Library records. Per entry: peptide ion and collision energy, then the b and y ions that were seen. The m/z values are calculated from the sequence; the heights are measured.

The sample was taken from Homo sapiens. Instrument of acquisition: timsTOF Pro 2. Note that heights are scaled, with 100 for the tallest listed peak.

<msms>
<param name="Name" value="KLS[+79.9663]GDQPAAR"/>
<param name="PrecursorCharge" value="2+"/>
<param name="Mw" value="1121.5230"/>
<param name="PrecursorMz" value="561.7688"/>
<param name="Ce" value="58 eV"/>
<mz>175.12 242.19 246.16 317.19 414.25 542.30 657.33 709.29 714.35 806.34 877.38 881.35</mz>
<height>22 8 16 19 57 75 31 20 100 27 9 11</height>
<annotation>"y1" "b2" "y2" "y3" "y4" "y5" "y6" "b6" "y7" "b7" "b8" "y8"</annotation>
</msms>

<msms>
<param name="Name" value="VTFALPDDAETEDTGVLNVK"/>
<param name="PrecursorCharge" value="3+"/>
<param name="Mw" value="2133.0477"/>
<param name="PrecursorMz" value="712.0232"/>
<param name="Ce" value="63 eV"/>
<mz>246.18 348.19 419.23 473.31 532.31 538.29 572.38 629.40 730.45 801.88 845.47 859.42 930.46 967.47 974.52 1204.61 1275.64 1505.66</mz>
<height>62 37 100 56 48 63 71 56 57 50 10 40 79 20 54 11 28 35</height>
<annotation>"y2" "b3" "b4" "y4" "b5" "y10²⁺" "y5" "y6" "y7" "y15²⁺" "y8" "b8" "b9" "y18²⁺" "y9" "y11" "y12" "b14"</annotation>
</msms>

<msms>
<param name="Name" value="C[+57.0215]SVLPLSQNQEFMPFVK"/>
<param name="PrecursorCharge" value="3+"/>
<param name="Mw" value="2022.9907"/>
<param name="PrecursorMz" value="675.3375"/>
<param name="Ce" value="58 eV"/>
<mz>197.13 246.18 248.07 347.14 393.25 460.22 490.30 557.28 621.34 768.41 897.45 1025.51 1139.56</mz>
<height>49 75 100 89 58 79 69 56 33 33 23 41 50</height>
<annotation>"y3²⁺" "y2" "b2" "b3" "y3" "b4" "y4" "b5" "y5" "y6" "y7" "y8" "y9"</annotation>
</msms>